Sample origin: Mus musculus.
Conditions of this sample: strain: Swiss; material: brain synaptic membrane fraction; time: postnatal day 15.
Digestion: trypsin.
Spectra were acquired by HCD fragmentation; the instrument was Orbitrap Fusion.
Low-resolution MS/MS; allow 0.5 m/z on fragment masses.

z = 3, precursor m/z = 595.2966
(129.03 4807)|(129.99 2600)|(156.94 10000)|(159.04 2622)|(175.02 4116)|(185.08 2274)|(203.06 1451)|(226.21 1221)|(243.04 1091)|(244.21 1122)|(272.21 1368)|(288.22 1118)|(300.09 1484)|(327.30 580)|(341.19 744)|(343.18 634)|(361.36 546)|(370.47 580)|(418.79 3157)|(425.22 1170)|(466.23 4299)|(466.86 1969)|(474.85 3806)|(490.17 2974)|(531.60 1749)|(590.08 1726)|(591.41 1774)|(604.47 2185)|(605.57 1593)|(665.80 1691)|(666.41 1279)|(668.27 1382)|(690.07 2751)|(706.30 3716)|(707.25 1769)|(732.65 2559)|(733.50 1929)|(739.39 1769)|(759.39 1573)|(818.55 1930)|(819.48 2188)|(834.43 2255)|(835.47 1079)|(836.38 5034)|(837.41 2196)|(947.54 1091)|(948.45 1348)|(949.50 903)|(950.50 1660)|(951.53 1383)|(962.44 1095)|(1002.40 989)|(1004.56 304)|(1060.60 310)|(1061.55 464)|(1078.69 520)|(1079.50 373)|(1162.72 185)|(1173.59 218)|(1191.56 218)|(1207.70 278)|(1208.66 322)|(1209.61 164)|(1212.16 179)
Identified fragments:
668.27 y5
739.39 y6
370.47 y6++
836.38 y7
418.79 y7++
950.50 y8
1078.69 y9
732.65 y13++
490.17 b4
591.41 b5
706.30 b6
834.43 b7
948.45 b8
474.85 b8++
1173.59 b11
819.48 b14++
1060.60 y9-H2O
1061.55 y9-NH3
129.03 a1 or y1-H2O
466.23 b8-H2O++ or b8-NH3++
159.04 imm(W)
707.25 b6 isotope
835.47 b7 isotope
837.41 y7 isotope
949.50 b8 isotope
1079.50 y9 isotope
Candidate sequences:
1. RYGITDKNPAGDYWK [0.99]
Molecular formula: C81H118N22O24 | Precursor mass error: -0.5 ppm | From protein: MKIAA0297 protein (Tecpr2, Q6ZQE1) | Protein positions: 1357-1371 | Neutral mass: 1782.868 Da | Order not fixed by the main ion series: R1-Y2, G3-I4, D12-W14